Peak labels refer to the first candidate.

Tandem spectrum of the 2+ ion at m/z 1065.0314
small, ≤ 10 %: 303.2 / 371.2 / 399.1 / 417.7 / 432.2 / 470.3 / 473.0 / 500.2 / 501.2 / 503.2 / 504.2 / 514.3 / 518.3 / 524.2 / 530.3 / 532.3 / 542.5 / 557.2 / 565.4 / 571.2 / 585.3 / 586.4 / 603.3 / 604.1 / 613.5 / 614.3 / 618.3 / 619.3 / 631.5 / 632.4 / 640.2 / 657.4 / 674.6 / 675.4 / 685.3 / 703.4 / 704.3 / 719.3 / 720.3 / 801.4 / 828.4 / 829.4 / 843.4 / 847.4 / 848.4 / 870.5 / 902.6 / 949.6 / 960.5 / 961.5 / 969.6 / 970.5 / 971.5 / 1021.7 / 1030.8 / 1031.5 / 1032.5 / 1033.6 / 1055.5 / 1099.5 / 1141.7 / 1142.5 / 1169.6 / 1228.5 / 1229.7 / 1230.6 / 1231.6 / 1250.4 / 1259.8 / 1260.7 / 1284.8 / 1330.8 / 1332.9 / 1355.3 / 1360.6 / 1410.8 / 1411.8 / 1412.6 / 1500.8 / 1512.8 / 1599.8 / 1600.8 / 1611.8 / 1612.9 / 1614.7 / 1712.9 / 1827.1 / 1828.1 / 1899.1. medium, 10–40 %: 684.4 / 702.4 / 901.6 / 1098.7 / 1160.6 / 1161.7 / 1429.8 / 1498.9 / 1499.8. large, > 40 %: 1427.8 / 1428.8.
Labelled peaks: 303.2: y3+ +AGR | 432.2: y4+ +E | 503.2: y5+ +A | 618.3: y6+ +D | 719.3: y7+ +T | 847.4: y8+ +Q | 960.5: y9+ +L | 1031.5: y10+ +A | 1160.6: y11+ +E | 1330.8: y13+ +AV | 1427.8: y14+ +P | 1498.9: y15+ +A | 518.3: b5+ | 631.5: b6+ +L | 702.4: b7+ +A | 870.5: b9+ +PA | 969.6: b10+ +V | 1098.7: b11+ +E | 1169.6: b12+ +A | 1410.8: b14+ +LQ | 1827.1: b18+ | 613.5: b6-H2O+ | 684.4: b7-H2O+ | 603.3: a6+ | 1141.7: a12+ | 632.4: b6+ M+1 | 685.3: b7-H2O+ M+1 | 703.4: b7+ M+1 | 720.3: y7+ M+1 | 848.4: y8+ M+1 | 961.5: y9+ M+1 | 970.5: b10+ M+1 | 1099.5: b11+ M+1 | 1161.7: y11+ M+1 | 1411.8: b14+ M+1 | 1428.8: y14+ M+1 | 1499.8: y15+ M+1 | 1828.1: b18+ M+1
First choice: TMVDALAPAVEALQTDAEAGR, high
PTMs: none | Chemical formula: C89H149N25O33S | Theoretical neutral mass: 2128.0470 Da | Precursor error: +0.6 ppm | Intensity explained: 67% | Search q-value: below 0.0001 | Precursor neutral mass: 2128.048 Da

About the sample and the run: organism=Cutibacterium granulosum DSM 20700. Digestion was done with trypsin. The mass spectrometer used was Orbitrap Fusion Lumos, with CID as the fragmentation method. Expect fragment mass errors of up to 0.5 m/z.